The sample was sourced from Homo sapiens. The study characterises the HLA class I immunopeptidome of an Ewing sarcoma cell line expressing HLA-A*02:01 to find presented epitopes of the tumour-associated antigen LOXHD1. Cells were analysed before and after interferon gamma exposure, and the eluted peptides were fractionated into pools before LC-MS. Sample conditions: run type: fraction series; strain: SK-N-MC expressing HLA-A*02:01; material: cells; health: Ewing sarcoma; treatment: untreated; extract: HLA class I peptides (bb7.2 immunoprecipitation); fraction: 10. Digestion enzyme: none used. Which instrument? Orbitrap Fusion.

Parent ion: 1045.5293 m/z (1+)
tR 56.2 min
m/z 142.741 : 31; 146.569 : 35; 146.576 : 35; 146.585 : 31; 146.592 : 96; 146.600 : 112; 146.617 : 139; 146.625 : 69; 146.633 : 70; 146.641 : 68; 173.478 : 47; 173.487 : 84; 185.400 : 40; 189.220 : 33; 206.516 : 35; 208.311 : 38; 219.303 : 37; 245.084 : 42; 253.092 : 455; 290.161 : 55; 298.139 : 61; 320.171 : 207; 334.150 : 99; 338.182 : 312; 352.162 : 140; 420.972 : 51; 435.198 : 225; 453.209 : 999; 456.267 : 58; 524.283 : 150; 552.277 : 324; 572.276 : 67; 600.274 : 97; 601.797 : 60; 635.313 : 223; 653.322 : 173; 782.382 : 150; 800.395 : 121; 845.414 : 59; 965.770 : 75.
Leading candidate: SIHDVTFQV
Match confidence: 0.99
Lower-ranked matches: none in contention
Monoisotopic mass: 1044.5240 Da | Precursor mass error: -1.9 ppm | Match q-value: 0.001 | Protein's organism: Homo sapiens | Residues the ladder does not order: S1-I2, Q8-V9
Peaks accounted for:
- 253.092: int. HD
- 338.182: b3
- 352.162: int. HDV
- 435.198: b4-H2O
- 453.209: b4
- 524.283: a5
- 552.277: b5
- 635.313: b6-H2O
- 653.322: b6
- 782.382: b7-H2O
- 800.395: b7
- 845.414: y7